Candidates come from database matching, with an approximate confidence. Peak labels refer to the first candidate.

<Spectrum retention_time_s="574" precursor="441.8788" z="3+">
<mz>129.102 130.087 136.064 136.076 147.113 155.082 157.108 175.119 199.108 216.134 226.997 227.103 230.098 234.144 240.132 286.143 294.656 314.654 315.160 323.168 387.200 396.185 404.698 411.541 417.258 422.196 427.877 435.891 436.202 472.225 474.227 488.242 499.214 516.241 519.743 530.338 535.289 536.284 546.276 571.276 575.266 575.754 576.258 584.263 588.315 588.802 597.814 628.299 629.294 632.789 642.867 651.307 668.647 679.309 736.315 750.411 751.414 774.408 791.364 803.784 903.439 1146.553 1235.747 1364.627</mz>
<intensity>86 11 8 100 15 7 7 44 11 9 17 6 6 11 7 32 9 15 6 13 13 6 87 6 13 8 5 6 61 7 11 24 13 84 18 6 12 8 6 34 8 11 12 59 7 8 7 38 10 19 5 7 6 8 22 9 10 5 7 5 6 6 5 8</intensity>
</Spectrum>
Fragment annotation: 175.12 -> y1 +R; 294.66 -> y4(2+) +PC[+57.0215]R; 323.17 -> y5(2+) +G; 404.70 -> y6(2+) +Y; 519.74 -> y8(2+) +TE; 584.26 -> y9(2+) +E; 387.20 -> b3 +RET; 516.24 -> b4 +E; 679.31 -> b5 +Y; 575.27 -> b9(2+); 157.11 -> y1-H2O; 474.23 -> y3-NH3; 571.28 -> y4-NH3; 286.14 -> y4-NH3(2+); 628.30 -> y5-NH3; 314.65 -> y5-NH3(2+); 791.36 -> y6-NH3; 396.19 -> y6-NH3(2+); 575.75 -> y9-NH3(2+); 499.21 -> b4-NH3; 651.31 -> a5; 436.20 -> parent-NH3(3+); 155.08 -> GP internal; 136.08 -> immonium Y; 576.26 -> y9-NH3(2+) 13C
First choice: RETEYGPC[+57.0215]RR 99%
Mods: carbamidomethylation on C8 | Chemical formula: C53H86N20O18S | Monoisotopic mass: 1322.6150 Da | Precursor error: -0.3 ppm | Bond coverage: 7 of 9 | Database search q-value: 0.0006 | Species: Homo sapiens | Observed mass: 1322.615 Da | Order not fixed by the main ion series: P7-R9

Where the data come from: The material is from Homo sapiens. The peptides result from digestion with trypsin. Mass spectrometer: Orbitrap Exploris 480. Fragmentation method: HCD.